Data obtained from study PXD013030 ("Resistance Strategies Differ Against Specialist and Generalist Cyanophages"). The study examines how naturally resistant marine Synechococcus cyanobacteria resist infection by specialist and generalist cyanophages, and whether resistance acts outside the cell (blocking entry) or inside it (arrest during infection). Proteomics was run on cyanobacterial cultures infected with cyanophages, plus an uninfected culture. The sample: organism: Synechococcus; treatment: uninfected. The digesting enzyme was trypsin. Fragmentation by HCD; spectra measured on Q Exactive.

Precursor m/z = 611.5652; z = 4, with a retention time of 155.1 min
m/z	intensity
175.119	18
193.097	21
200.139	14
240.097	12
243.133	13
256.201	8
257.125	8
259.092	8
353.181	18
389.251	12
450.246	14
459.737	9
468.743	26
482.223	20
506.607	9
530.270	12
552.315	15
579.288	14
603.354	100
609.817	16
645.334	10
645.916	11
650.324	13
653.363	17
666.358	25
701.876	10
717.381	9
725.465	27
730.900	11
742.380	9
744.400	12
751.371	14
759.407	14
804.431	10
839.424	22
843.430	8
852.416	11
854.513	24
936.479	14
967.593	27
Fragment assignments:
175.12,y1+ +R
389.25,y3+ +TL
552.32,y4+ +Y
653.36,y5+ +T
839.42,y7+ +GE
936.48,y8+ +P
468.74,y8++
459.74,y8-H2O++
Assignment: (+57.02)-LPGLVAHQEVMFGAPGETYTLR
How sure: 0.30